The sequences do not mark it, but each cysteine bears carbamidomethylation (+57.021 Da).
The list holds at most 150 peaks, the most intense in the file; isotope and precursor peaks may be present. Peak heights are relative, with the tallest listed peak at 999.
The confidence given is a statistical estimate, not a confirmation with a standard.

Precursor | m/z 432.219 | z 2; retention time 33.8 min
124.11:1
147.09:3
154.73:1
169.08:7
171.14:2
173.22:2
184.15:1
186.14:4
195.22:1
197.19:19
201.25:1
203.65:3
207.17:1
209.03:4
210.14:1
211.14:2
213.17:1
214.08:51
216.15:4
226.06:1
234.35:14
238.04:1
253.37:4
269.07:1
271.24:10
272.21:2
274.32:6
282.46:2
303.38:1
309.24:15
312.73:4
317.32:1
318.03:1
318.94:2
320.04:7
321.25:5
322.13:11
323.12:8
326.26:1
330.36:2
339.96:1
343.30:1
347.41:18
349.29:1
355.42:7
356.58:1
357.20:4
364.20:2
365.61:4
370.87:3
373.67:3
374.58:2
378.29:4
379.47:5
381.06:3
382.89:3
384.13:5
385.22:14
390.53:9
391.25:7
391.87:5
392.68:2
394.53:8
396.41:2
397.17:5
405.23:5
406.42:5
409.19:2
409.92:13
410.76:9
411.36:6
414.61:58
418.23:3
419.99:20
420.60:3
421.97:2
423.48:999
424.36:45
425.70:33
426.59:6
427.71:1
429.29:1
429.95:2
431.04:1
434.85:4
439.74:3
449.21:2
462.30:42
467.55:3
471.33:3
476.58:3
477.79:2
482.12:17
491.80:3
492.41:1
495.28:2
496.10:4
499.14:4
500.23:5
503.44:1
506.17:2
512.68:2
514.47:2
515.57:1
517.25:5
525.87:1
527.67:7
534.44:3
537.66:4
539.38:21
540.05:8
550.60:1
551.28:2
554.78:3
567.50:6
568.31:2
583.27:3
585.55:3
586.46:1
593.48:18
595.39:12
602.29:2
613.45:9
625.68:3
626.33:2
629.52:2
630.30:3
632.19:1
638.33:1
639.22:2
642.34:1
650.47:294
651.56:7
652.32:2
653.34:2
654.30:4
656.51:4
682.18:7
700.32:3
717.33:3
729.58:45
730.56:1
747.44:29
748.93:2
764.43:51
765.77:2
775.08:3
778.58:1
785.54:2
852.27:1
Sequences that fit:
1. VNGMDISK | very high
Chemical formula: C35H62N10O13S
Matched intensity: 66%
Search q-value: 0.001
Precursor neutral mass: 862.423 Da
What each peak is:
b2: 214.08
prec-H2O²⁺: 423.48
y4: 462.30
y6: 650.47
y6 M+1: 651.56
y7-NH3: 747.44
y7: 764.43

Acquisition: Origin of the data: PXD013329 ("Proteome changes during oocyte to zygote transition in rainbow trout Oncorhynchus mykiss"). The sample derives from Oncorhynchus mykiss. Conditions of this sample: material: egg; extract: 1% SDS lysate, in-gel trypsin digest. Digested with trypsin. Measured on LTQ Orbitrap Elite (CID). The fragment scans are low resolution (about ±0.5 m/z).